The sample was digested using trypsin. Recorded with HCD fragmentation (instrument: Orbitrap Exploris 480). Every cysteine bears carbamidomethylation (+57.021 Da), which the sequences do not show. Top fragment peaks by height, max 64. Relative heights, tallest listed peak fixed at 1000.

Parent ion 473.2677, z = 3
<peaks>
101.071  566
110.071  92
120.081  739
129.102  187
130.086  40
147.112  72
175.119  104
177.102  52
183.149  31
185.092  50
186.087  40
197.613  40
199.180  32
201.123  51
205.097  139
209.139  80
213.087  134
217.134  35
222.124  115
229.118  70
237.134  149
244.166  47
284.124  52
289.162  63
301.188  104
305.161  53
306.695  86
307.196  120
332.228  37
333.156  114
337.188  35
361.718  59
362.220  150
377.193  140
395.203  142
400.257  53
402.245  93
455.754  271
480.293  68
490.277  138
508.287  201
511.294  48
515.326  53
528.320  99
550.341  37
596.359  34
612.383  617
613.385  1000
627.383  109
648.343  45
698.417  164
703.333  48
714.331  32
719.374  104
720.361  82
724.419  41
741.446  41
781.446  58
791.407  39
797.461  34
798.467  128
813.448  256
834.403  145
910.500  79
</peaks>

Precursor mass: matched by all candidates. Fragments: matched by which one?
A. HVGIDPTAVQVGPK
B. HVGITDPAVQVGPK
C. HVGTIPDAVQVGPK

Option C, HVGTIPDAVQVGPK.

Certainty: high
Peak annotations: 147.112 y1, 244.166 y2, 301.188 y3, 400.257 y4, 528.320 y5, 627.383 y6, 698.417 y7, 813.448 y8, 910.500 y9, 455.754 y9++, 237.134 b2, 395.203 b4, 508.287 b5, 720.361 b7, 791.407 b8, 129.102 y1-H2O, 130.086 y1-NH3, 511.294 y5-NH3, 377.193 b4-H2O, 490.277 b5-H2O, 209.139 a2, 480.293 a5, 284.124 int. PDA, 101.071 imm Q, 110.071 imm H
Probable second peptide in the scan: FGQPILNR/2 at m/z 472.77, with 175.119 y1, 205.097 b2, 289.162 y2, 333.156 b3, 402.245 y3, 515.326 y4, 612.383 y5, 797.461 y7